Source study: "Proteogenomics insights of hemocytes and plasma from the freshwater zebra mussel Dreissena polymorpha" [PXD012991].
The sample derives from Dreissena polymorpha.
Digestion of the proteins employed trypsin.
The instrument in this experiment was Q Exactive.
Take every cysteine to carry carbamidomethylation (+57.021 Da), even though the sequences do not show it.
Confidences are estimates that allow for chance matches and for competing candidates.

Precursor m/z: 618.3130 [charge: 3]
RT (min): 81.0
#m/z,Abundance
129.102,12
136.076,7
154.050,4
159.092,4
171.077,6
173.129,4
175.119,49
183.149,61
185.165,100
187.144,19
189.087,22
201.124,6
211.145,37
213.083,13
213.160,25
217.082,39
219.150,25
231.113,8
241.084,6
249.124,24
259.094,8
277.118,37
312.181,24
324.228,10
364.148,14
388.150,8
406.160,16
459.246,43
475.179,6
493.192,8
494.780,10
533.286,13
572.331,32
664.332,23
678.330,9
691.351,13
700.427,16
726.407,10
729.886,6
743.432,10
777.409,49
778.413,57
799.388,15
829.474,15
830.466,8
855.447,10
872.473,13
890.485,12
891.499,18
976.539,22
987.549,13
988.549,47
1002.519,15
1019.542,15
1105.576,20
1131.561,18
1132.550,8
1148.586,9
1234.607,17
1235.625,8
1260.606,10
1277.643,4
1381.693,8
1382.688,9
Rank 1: unassigned
Measured neutral mass: 1851.917 Da